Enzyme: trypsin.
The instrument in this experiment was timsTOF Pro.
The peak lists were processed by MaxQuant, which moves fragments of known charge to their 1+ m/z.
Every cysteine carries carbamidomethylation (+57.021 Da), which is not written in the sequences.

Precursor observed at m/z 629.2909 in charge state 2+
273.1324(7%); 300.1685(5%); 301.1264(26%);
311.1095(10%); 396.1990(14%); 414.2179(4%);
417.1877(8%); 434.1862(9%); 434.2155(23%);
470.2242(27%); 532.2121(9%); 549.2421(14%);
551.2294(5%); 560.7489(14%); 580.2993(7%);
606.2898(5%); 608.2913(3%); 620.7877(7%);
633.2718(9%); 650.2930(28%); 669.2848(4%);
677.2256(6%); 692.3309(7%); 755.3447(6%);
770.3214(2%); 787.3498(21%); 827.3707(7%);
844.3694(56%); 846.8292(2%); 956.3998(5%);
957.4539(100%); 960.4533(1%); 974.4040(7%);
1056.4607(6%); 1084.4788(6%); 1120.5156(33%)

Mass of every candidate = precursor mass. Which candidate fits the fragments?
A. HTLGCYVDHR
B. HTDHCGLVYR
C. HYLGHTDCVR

Final answer: C, HYLGHTDCVR.

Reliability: 99%
What each peak is: a2 (273.1324) | b2 (301.1264) | b3-18 (396.1990) | y3-17 (417.1877) | y3 (434.2155) | y8-18^2+ (470.2242) | y4-17 (532.2121) | y4 (549.2421) | a5 (580.2993) | b5 (608.2913) | y5 (650.2930) | y6-17 (770.3214) | y6 (787.3498) | y7 (844.3694) | y8 (957.4539) | y9 (1120.5156)